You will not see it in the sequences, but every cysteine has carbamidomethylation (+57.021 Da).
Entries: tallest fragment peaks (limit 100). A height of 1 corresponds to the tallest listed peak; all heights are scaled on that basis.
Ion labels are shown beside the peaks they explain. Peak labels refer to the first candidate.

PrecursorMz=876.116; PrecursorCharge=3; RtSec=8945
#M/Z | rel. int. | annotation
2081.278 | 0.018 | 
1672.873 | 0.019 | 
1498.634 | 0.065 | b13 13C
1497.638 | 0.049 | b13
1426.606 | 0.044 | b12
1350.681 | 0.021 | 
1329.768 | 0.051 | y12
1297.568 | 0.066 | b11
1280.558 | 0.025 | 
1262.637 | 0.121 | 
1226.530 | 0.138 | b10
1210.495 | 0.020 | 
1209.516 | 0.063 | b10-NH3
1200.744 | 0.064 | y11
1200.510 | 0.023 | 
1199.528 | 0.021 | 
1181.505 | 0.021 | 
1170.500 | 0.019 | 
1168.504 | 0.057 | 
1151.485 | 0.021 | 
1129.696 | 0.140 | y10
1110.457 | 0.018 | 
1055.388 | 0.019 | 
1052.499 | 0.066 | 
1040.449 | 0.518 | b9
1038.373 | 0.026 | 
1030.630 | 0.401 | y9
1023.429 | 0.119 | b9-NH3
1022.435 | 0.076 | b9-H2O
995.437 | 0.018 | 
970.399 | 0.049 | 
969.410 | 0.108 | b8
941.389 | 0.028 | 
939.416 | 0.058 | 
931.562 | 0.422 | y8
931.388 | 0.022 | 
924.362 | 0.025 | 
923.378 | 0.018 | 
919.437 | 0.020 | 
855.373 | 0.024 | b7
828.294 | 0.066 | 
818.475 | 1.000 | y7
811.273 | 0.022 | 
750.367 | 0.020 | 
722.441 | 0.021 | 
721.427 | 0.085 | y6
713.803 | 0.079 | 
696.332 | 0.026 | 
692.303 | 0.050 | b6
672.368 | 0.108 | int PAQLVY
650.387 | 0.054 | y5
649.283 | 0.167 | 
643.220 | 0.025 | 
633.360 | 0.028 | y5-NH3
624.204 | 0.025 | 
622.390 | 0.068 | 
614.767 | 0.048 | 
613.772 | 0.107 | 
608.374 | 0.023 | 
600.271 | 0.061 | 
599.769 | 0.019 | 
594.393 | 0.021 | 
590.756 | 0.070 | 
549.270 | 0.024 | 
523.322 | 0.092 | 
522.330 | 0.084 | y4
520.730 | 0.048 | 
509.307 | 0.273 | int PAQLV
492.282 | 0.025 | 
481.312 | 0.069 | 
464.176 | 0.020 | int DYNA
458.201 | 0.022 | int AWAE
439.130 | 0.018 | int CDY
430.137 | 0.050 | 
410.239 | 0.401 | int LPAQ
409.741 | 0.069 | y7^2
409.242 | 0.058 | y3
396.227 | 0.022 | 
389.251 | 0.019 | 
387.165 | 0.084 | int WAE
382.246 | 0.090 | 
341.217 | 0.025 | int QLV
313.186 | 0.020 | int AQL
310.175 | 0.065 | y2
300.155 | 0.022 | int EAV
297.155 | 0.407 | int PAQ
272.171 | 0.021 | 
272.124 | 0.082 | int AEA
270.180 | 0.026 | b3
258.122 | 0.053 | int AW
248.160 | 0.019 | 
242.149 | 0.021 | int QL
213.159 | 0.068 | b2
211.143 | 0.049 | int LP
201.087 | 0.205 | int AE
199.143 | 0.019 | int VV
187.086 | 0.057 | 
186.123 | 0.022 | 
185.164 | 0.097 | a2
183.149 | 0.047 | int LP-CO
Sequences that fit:
* VIGFCDYNAWAEAVVLPAQLVYK | very strong
Modifications: only the fixed ones; Theoretical neutral mass: 2625.3301 Da; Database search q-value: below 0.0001; Observed mass: 2625.326 Da; Order taken from the database: V1-I2, F4-D6, Y22-K23

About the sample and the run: In terms of species, the sample is from Mytilus edulis. The sample: material: digestive gland mitochondria; extract: phosphoprotein enrichment; treatment: hypoxia-reoxygenation (10 min anoxia, 15 min reoxygenation). Proteolysis was carried out with trypsin. Data were collected on Q Exactive.